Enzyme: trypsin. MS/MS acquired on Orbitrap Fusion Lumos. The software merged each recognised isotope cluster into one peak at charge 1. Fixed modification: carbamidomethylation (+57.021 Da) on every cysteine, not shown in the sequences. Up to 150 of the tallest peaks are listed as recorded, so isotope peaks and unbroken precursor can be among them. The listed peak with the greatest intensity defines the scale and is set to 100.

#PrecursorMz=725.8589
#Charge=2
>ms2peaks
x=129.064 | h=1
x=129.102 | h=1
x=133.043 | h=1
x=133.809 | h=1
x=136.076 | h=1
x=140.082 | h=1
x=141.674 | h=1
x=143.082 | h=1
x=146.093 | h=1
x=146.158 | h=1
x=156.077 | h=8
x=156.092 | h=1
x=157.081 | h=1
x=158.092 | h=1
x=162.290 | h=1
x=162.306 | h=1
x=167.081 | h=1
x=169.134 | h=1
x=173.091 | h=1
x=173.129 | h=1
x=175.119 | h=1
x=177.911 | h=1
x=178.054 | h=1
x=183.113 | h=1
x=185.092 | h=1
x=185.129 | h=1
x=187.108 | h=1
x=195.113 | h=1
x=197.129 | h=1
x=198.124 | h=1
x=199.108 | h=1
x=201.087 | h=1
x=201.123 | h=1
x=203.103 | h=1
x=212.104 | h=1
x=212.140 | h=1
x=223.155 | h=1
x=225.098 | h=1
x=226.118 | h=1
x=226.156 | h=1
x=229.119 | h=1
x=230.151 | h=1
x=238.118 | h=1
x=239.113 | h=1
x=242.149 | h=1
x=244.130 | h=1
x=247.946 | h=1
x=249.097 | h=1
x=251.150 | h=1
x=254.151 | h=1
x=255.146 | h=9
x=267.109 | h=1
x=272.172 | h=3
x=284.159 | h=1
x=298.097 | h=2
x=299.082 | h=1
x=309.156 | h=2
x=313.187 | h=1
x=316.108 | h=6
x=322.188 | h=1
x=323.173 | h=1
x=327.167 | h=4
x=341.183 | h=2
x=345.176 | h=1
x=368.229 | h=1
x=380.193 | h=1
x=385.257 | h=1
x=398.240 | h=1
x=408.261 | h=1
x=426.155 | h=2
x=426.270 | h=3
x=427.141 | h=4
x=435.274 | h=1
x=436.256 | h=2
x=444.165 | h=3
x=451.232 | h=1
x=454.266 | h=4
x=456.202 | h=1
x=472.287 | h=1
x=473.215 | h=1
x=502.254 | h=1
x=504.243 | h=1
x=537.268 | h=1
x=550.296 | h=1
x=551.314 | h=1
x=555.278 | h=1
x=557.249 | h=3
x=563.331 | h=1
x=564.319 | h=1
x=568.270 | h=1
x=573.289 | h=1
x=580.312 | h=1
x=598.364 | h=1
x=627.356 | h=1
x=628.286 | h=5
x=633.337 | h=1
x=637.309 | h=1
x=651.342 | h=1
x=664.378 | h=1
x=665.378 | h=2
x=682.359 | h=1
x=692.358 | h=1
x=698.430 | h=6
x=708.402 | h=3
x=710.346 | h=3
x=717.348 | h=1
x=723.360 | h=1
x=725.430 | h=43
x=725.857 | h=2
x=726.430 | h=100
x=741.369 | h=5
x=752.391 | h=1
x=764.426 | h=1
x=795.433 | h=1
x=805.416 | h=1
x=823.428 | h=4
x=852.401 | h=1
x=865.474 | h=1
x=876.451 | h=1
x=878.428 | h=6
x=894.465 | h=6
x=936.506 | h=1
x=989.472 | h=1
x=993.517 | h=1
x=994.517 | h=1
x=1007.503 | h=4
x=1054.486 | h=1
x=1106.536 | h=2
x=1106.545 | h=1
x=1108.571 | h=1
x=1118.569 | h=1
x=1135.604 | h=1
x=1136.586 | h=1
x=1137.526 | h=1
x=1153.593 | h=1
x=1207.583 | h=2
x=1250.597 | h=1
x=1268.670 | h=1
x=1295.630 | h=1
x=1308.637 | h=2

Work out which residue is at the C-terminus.
Residue: histidine (H).

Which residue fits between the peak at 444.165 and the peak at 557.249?
The distance between the peaks is 113.084, which fits the residue mass of leucine or isoleucine (L/I), 113.084.

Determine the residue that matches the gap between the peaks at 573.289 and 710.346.
Subtraction gives 137.057, which matches the residue mass of histidine (H) (137.059).

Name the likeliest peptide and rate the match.
AATTVEHLAIQCH (prob. 0.99)

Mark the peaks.
* 133.043 = imm C(cam)
* 143.082 = b2
* 156.077 = y1
* 157.081 = y1 M+1
* 173.091 = internal AT
* 173.129 = internal TV-CO
* 183.113 = internal TV-H2O
* 185.092 = internal TT-H2O
* 185.129 = internal LA
* 201.123 = internal TV
* 203.103 = internal TT
* 223.155 = internal HL-CO
* 226.118 = b3-H2O
* 229.119 = internal VE
* 239.113 = internal EH-CO
* 242.149 = internal IQ
* 244.130 = b3
* 249.097 = internal EH-H2O
* 251.150 = internal HL
* 267.109 = internal EH
* 298.097 = y2-H2O
* 313.187 = internal AIQ
* 316.108 = y2
* 322.188 = internal HLA
* 327.167 = b4-H2O
* 345.176 = b4
* 380.193 = internal EHL
* 426.155 = y3-H2O
* 426.270 = internal LAIQ
* 427.141 = y3-NH3
* 435.274 = internal HLAI
* 444.165 = y3
* 451.232 = internal EHLA
* 473.215 = internal AIQC
* 504.243 = y8^2+
* 555.278 = b6-H2O
* 557.249 = y4
* 573.289 = b6
* 628.286 = y5
* 710.346 = b7
* 717.348 = precursor-NH3^2+
* 725.857 = precursor^2+
* 741.369 = y6
* 795.433 = a8
* 805.416 = b8-H2O
* 823.428 = b8
* 876.451 = b9-H2O
* 878.428 = y7
* 894.465 = b9
* 989.472 = y8-H2O
* 1106.545 = y9
* 1135.604 = b11
* 1207.583 = y10
* 1295.630 = b12
* 1308.637 = y11

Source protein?
ATP-dependent RNA helicase DDX50 (Ddx50, Q99MJ9), residues 355 to 367.